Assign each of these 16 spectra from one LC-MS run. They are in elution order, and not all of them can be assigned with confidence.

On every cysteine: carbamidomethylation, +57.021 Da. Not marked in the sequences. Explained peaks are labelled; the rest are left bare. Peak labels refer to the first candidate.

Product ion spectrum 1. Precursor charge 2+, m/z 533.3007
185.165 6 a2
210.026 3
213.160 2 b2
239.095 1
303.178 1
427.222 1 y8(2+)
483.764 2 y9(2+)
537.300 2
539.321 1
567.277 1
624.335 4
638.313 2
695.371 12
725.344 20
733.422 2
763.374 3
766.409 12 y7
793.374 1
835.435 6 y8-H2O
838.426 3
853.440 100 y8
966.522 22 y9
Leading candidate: VISGNYITAK
Probability correct: 75%
Neutral mass: 1064.587 Da

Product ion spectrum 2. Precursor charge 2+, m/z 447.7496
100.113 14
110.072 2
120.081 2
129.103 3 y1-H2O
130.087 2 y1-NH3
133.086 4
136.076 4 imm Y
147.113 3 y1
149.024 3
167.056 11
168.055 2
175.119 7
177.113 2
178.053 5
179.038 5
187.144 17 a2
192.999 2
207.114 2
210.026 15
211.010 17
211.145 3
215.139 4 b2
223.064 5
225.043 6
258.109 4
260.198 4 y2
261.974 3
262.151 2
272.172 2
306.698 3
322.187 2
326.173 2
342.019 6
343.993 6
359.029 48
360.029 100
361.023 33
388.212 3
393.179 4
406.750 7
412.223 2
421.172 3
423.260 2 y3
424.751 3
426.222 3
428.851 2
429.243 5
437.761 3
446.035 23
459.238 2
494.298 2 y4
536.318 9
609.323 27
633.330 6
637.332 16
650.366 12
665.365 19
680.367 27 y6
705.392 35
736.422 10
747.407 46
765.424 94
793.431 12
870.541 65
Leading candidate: TLGEAYLK
Probability correct: 90%
Theoretical neutral mass: 893.4858 Da
Neutral mass: 893.485 Da

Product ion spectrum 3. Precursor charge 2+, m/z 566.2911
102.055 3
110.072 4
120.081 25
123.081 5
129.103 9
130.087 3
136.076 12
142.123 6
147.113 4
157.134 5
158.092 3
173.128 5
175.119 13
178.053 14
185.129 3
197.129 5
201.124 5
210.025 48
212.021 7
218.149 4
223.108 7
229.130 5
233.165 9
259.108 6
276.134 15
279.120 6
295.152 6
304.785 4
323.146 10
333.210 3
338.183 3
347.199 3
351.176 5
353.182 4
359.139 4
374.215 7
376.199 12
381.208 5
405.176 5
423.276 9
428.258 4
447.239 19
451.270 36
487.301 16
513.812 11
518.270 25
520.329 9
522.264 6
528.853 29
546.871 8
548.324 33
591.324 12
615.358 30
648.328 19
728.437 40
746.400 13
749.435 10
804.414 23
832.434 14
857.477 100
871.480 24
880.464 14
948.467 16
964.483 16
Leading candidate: no reliable match
Neutral mass: 1130.568 Da

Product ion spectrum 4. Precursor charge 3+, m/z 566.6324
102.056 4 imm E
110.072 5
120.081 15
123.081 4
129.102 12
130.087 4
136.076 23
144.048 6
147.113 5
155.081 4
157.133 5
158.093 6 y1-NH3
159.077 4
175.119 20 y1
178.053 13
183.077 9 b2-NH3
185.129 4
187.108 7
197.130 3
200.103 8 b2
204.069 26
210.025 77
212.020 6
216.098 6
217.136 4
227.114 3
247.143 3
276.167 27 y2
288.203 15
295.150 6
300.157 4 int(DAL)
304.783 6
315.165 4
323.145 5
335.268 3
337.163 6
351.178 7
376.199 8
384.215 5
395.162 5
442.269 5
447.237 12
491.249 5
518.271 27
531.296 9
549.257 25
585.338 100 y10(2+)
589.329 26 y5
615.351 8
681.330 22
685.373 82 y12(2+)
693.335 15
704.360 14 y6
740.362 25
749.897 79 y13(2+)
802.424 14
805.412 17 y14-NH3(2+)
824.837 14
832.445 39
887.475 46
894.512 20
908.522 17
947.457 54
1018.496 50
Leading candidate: AQEAEPVLRDALETR
Probability correct: 95%
Theoretical neutral mass: 1696.8744 Da
Neutral mass: 1696.875 Da

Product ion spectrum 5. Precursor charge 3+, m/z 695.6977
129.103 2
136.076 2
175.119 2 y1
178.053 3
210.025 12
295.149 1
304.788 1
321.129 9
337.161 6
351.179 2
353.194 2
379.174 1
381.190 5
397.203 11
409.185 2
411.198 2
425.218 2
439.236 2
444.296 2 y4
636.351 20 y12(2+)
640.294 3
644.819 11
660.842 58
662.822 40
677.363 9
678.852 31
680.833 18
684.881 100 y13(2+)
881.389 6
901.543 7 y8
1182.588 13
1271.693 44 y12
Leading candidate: SDGTTLAAPPSADTVKEAVVR
Probability correct: 85%
Theoretical neutral mass: 2084.0750 Da
Neutral mass: 2084.071 Da

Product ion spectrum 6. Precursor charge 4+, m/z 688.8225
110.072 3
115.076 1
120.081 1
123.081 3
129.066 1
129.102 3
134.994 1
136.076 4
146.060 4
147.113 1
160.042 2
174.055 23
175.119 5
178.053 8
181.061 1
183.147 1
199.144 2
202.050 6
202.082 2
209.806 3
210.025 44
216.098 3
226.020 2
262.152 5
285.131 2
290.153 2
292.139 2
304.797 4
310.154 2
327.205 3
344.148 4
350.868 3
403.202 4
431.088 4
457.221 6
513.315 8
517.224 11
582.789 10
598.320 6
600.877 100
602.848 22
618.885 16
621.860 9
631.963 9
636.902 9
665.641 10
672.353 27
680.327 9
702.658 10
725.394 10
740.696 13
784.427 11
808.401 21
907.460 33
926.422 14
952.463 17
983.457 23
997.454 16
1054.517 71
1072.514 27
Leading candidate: unidentified
Neutral mass: 2751.261 Da

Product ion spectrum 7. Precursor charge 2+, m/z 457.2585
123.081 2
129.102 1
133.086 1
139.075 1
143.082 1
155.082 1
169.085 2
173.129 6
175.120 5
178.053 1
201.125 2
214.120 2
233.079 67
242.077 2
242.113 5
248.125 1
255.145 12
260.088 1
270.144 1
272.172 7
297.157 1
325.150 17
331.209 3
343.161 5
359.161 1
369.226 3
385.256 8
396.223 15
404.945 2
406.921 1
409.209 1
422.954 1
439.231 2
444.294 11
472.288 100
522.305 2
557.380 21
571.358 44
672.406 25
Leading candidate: unidentified
Neutral mass: 912.502 Da

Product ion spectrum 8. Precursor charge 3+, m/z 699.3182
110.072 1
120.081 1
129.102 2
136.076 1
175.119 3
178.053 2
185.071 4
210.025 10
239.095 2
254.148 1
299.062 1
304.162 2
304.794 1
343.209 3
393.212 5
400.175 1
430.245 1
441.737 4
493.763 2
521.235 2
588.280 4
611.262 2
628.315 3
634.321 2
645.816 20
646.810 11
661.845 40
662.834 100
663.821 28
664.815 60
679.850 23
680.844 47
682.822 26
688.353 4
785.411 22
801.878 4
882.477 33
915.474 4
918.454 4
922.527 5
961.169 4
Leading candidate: no reliable match
Neutral mass: 2094.933 Da

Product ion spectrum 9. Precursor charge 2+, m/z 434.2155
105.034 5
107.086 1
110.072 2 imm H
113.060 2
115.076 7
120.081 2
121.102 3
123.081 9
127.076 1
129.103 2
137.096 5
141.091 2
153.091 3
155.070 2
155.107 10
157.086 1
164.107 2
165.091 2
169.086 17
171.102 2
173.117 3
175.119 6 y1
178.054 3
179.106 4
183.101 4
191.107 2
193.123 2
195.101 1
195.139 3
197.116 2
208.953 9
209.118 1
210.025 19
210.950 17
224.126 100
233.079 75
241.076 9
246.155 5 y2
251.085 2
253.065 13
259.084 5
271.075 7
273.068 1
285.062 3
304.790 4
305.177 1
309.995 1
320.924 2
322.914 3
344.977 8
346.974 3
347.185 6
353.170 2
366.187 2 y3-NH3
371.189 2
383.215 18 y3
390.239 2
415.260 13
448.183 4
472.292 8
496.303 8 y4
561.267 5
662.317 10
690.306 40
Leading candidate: M[+15.9949]HSLHAR
Probability correct: 55%
Neutral mass: 866.416 Da

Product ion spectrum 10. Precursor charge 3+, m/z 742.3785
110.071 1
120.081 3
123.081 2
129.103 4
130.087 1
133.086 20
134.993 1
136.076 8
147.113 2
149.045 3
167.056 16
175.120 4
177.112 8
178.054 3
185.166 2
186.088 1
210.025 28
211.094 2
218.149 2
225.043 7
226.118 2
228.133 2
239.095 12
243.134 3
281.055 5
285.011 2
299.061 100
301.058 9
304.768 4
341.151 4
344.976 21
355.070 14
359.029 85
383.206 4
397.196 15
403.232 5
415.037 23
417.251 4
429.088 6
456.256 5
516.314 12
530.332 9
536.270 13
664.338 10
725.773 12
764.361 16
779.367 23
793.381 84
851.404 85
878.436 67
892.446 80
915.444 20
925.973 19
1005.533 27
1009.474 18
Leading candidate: none found
Neutral mass: 2224.114 Da

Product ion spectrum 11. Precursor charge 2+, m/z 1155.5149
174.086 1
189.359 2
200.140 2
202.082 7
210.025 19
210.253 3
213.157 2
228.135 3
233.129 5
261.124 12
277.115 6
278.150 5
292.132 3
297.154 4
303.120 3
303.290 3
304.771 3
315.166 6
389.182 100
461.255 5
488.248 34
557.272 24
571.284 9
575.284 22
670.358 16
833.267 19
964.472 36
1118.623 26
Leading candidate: no confident match
Neutral mass: 2309.015 Da

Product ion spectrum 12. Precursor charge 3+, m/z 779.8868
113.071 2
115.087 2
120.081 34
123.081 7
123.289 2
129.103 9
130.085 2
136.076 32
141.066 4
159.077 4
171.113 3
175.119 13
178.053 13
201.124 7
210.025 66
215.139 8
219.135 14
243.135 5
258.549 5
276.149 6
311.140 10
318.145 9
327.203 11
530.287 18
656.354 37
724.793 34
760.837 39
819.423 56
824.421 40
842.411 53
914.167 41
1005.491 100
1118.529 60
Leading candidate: unknown
Neutral mass: 2336.639 Da

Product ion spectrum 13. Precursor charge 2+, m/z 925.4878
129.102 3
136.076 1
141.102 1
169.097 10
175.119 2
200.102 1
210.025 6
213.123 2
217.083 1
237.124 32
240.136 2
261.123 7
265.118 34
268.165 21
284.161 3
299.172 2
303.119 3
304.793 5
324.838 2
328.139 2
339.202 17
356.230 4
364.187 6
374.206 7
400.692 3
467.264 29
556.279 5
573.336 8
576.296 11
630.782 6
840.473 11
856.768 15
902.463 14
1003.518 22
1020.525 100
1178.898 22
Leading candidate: no reliable match
Neutral mass: 1848.961 Da

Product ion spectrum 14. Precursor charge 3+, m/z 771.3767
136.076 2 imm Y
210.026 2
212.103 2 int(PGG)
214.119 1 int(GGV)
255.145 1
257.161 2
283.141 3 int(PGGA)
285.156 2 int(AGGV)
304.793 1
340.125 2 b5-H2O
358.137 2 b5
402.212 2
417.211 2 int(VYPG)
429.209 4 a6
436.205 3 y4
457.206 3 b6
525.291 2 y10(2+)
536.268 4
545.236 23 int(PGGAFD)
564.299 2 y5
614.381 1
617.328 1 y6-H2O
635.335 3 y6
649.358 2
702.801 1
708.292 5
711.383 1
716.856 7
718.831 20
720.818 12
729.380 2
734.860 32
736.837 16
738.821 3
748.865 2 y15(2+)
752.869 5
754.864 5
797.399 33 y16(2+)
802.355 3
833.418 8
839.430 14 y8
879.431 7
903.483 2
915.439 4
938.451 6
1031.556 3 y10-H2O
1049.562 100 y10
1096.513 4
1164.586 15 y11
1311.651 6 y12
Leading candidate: GDAGGVVYPGGAFDPLGFAKDSSK
Probability correct: 90%
Theoretical neutral mass: 2311.1121 Da
Neutral mass: 2311.108 Da

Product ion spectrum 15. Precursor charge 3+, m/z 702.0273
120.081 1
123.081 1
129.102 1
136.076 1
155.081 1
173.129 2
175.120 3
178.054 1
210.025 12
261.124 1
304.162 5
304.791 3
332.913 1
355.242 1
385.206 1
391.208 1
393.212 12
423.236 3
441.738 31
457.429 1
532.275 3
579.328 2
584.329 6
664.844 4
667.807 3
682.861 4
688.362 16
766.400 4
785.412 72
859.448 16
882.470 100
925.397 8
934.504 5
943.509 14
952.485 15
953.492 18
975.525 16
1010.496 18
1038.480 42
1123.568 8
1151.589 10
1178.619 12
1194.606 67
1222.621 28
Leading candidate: none found
Neutral mass: 2103.060 Da

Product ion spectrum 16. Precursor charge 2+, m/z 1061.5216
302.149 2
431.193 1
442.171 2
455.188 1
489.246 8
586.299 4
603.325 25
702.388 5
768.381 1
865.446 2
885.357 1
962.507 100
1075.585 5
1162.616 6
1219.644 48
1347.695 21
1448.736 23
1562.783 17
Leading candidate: no reliable match
Neutral mass: 2121.029 Da

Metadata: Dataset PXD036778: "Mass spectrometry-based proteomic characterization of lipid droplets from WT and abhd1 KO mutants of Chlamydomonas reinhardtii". Biological source: Chlamydomonas reinhardtii. Lipid droplets were isolated from nitrogen-starved Chlamydomonas reinhardtii wild type and two abhd1 insertional knockout mutants. Label-free proteomics compares the LD protein composition between the mutants and wild type, with three replicates each. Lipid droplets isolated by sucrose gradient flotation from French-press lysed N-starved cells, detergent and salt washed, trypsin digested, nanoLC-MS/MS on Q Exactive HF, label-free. Conditions of this sample: material: isolated lipid droplets; treatment: nitrogen starvation; genotype: abhd1-2 knockout. The proteins were cleaved with trypsin. Acquisition instrument: Q Exactive HF.